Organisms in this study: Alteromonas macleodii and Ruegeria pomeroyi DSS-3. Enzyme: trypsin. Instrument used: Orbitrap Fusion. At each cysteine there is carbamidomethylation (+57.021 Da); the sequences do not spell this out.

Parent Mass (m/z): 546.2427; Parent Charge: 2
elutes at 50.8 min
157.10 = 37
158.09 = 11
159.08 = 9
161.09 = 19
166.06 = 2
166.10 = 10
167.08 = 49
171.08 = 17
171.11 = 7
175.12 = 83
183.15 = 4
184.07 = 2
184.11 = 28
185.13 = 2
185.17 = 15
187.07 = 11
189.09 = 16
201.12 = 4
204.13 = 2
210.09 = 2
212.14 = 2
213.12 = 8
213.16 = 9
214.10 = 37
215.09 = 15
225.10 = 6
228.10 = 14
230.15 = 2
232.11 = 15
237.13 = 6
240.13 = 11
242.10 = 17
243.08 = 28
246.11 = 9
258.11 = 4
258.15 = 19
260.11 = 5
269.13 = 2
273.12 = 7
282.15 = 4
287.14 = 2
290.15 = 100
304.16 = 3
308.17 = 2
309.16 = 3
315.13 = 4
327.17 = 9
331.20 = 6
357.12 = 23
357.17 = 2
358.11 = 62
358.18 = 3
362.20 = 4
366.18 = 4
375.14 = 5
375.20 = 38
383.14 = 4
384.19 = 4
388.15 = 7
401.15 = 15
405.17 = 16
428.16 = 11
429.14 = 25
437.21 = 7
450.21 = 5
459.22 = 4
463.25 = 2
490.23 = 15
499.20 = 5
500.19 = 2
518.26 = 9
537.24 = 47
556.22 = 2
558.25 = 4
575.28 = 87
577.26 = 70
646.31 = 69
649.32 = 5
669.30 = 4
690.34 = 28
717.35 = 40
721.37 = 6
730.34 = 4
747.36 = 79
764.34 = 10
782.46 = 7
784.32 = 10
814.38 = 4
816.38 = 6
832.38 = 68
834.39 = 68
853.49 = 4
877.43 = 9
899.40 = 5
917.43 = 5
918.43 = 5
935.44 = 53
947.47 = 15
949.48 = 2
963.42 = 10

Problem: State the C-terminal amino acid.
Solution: Arginine (R).

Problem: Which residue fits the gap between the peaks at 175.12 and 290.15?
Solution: Difference 115.03, in line with aspartate (D) (residue mass 115.03).

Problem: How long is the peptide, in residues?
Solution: It has 10 residues.

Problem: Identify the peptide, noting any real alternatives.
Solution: QMDAAGLDDR (0.99)

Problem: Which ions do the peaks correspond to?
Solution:
- 290.15: y2
- 575.28: y5
- 175.12: y1
- 646.31: y6
- 832.38: y8
- 358.11: b3-NH3
- 537.24: p-H2O^2
- 717.35: y7
- 243.08: b2-NH3
- 429.14: b4-NH3
- 357.12: b3-H2O
- 242.10: b2-H2O
- 405.17: y3
- 232.11: a2
- 158.09: y1-NH3
- 428.16: b4-H2O
- 187.07: int(DA)
- 963.42: y9
- 784.32: b8-H2O
- 518.26: y4
- 159.08: int(DA-CO)
- 388.15: y3-NH3
- 273.12: y2-NH3
- 171.11: int(GL)
- 499.20: b5-H2O
- 260.11: b2
- 375.14: b3
- 558.25: y5-NH3
- 315.13: int(DAAG)
- 669.30: b7-H2O
- 258.11: int(DAA)
- 556.22: b6-H2O
Looks chimeric with: GVTSGLSDAER (2+), giving b2 157.10, b3 258.15, y2 304.16, y3 375.20, y4 490.23, y5 577.26, y6 690.34, y7 747.36, y8 834.39, y9 935.44